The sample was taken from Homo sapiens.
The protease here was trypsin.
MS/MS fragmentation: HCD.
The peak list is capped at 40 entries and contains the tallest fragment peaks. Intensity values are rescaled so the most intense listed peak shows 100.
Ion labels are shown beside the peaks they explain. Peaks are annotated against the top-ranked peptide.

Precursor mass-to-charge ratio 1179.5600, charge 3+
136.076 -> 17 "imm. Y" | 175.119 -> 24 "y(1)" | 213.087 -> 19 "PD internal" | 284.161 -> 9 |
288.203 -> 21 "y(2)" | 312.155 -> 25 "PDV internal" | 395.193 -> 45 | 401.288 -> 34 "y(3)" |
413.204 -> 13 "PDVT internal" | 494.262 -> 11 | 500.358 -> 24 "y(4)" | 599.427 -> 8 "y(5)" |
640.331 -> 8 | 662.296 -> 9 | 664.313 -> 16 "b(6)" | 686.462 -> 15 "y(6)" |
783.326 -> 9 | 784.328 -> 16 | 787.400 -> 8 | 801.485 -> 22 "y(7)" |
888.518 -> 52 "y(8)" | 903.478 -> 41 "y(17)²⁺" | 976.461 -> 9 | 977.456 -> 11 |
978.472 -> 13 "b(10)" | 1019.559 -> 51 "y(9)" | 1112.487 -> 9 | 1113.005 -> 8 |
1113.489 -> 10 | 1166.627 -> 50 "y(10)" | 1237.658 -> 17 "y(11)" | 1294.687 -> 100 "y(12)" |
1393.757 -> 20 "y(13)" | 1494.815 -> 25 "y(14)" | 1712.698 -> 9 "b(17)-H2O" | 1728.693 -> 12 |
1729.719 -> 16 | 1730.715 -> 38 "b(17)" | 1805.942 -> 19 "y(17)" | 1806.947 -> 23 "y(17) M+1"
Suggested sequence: MFGQSISGGIDMDGNGYPDVTVGAFMSDSVVLLR with an M+1 precursor
Confidence: strong, 85%
Not ruled out: something unlisted (very weak, 15%)
PTMs: none | Chemical formula: C153H239N39O51S3 | Share of listed intensity explained: 79% | Cleavages seen: 17 of 33 | Protein's organism: Homo sapiens